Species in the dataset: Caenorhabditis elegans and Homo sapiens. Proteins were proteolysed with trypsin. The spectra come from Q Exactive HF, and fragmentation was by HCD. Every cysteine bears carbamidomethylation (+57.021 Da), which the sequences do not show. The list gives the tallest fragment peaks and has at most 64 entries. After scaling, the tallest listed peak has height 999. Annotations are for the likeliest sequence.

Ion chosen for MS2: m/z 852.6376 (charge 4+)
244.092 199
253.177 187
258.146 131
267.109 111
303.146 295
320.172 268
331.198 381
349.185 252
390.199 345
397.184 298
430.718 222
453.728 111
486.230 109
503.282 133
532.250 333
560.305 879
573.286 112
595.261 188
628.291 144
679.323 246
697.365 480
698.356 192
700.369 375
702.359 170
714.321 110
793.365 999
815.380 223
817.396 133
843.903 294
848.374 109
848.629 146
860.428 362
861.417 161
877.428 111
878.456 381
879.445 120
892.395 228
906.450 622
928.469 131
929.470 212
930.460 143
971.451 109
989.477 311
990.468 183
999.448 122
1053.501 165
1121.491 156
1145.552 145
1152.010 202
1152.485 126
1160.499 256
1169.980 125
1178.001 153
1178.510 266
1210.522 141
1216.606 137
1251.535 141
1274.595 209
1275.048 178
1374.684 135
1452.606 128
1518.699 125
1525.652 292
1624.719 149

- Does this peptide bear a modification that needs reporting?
  No modification to report.

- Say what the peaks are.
  390.199 (y4) | 503.282 (y5) | 560.305 (y6) | 697.365 (y7) | 349.185 (y7 2+) | 860.428 (y8) | 430.718 (y8 2+) | 989.477 (y9) | 1145.552 (y11) | 573.286 (y11 2+) | 1274.595 (y12) | 892.395 (y16 2+) | 595.261 (y16 3+) | 628.291 (y17 3+) | 999.448 (y18 2+) | 1178.001 (y21 2+) | 1251.535 (y22 2+) | 320.172 (b2) | 532.250 (b4) | 679.323 (b5) | 793.365 (b6) | 397.184 (b6 2+) | 906.450 (b7) | 453.728 (b7 2+) | 1053.501 (b8) | 1525.652 (b12) | 1624.719 (b13) | 1160.499 (b19 2+) | 258.146 (y2-H2O) | 971.451 (y9-H2O) | 486.230 (y9-H2O 2+) | 303.146 (b2-NH3) | 878.456 (a7) | 848.374 (parent-NH3 4+) | 244.092 (NE internal) | 267.109 (HE internal) | 848.629 (parent-NH3 4+ iso1) | 1178.510 (y21 2+ iso1)

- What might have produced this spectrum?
  YRPDFNIFNNEDVHENEEGVEYHGIGGEK, confident

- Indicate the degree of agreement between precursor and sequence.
  Expected m/z 852.6354; deviation +2.5 ppm.

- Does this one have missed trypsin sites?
  There are none.

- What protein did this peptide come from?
  Importin N-terminal domain-containing protein (imb-3, Q9N5V3, Caenorhabditis elegans), residues 628 to 656.

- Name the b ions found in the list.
  b2, b4, b5, b6, b7, b8, b12, b13 and b19.